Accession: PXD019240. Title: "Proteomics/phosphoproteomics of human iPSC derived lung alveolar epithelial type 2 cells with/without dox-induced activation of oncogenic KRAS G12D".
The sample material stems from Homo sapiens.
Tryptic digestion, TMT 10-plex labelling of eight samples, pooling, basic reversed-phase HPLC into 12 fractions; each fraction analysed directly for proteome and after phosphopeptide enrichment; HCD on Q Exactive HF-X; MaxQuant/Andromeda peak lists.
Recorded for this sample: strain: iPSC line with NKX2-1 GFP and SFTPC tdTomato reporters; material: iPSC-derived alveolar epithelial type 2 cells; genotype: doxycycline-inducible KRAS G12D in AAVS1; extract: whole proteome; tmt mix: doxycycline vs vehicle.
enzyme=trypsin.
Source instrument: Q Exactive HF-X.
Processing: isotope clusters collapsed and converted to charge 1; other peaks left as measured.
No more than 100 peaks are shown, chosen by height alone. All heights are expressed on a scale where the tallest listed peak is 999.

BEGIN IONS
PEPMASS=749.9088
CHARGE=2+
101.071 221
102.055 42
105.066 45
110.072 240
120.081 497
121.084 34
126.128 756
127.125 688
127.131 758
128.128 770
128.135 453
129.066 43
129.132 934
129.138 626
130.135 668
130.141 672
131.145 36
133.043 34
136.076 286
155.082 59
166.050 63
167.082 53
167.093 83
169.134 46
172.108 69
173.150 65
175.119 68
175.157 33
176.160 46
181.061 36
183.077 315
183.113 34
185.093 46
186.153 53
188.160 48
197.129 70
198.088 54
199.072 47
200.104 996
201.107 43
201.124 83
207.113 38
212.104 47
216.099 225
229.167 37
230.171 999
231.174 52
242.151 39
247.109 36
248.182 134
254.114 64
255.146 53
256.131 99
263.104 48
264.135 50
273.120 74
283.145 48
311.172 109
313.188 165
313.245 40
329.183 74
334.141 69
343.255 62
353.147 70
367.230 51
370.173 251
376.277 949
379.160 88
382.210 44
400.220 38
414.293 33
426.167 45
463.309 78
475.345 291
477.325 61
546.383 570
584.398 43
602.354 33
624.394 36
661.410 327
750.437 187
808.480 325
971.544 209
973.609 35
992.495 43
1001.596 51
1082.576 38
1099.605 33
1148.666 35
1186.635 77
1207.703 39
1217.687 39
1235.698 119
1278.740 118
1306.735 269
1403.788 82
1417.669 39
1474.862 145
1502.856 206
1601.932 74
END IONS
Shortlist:
1. AQLSQYFDAVK[TMT6plex]: 99%
Formula: C66[13C]4H108N15[15N]O20; Monoisotopic mass: 1497.8030 Da; Precursor mass error: +0.0 ppm; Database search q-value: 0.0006; Observed mass: 1497.803 Da; Order taken from the database: A1-Q2
Peaks accounted for: {"101.071": "imm Q", "120.081": "imm F", "121.084": "imm F M+1", "126.128": "reporter ion", "127.125": "reporter ion", "127.131": "reporter ion", "128.128": "reporter ion", "128.135": "reporter ion", "129.132": "reporter ion", "129.138": "reporter ion", "130.135": "reporter ion", "130.141": "reporter ion", "131.145": "reporter ion", "136.076": "imm Y", "172.108": "a2", "183.077": "b2-NH3", "183.113": "internal-LS-H2O", "198.088": "internal-SQ-H2O", "200.104": "b2", "201.107": "b2 M+1", "201.124": "internal-LS", "216.099": "internal-SQ", "230.171": "tag ion", "231.174": "tag ion M+1", "242.151": "internal-QL", "263.104": "internal-FD", "311.172": "internal-QLS-H2O", "313.188": "b3", "329.183": "internal-QLS", "334.141": "internal-FDA", "376.277": "y1", "379.160": "internal-SQY", "382.210": "b4-H2O", "400.220": "b4", "426.167": "internal-YFD", "475.345": "y2", "546.383": "y3", "661.410": "y4", "808.480": "y5", "971.544": "y6", "1082.576": "y7-NH3", "1099.605": "y7", "1186.635": "y8"}